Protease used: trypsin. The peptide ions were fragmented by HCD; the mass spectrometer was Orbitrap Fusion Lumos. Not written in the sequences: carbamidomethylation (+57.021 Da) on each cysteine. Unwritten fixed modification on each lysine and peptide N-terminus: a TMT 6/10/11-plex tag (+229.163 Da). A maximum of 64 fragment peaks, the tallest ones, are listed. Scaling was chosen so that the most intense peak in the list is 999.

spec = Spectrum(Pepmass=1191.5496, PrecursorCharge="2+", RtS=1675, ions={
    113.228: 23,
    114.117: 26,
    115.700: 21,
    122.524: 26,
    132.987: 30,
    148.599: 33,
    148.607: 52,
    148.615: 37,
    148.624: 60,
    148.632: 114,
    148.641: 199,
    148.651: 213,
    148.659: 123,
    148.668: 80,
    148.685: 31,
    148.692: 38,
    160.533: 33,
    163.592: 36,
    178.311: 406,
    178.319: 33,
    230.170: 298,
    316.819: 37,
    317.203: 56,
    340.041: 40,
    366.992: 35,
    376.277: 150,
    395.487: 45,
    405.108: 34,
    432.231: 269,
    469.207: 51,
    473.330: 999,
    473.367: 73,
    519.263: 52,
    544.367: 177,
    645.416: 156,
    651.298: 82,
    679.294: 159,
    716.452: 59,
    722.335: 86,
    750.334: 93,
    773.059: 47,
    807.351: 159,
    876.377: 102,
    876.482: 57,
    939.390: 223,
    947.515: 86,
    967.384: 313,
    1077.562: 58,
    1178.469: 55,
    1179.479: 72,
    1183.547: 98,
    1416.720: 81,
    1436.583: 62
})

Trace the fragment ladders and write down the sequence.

With a charge of 2+, the precursor at m/z 1191.5496 amounts to 2381.085 Da as a neutral molecule.

y ladder (C-terminus first), start = water + proton (19.018):
y1 376.277: +357.259 = K(+229.16)
y2 473.330: +97.053 = P
y3 544.367: +71.037 = A
y4 645.416: +101.049 = T
y5 716.452: +71.036 = A
y6 876.482: +160.030 = C(+57.02)
y7 947.515: +71.033 = A
Step from the final y ion to the whole peptide (MH+): 1434.58 = an unassigned stretch

Beginning at a proton (1.007), read the b ions from the N-terminus:
b1 317.203: +316.196 = S with the terminal +229.16
b2 432.231: +115.028 = D
b3 519.263: +87.032 = S
b4 679.294: +160.031 = C(+57.02)
b5 750.334: +71.040 = A
b6 807.351: +57.017 = G
b7 967.384: +160.033 = C(+57.02)

Between the cleavages of b 967.384 and y 947.515, by the precursor mass: 468.20 = an unassigned stretch

Putting the steps together: SDSCAGC<468.20>ACATAPK. This is not a full sequence.

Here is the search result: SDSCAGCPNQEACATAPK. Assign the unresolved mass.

- PNQE: calculated 468.197, observed 468.20
The peptide's calculated mass is 2381.082 Da.

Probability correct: 0.99
Assignments:
y1: 376.277
y2: 473.330
y3: 544.367
y4: 645.416
y5: 716.452
y6: 876.482
y7: 947.515
b1: 317.203
b2: 432.231
b3: 519.263
b4: 679.294
b5: 750.334
b6: 807.351
b7: 967.384
a4: 651.298
a5: 722.335
a7: 939.390
internal PNQE: 469.207
cleaved tag: 230.170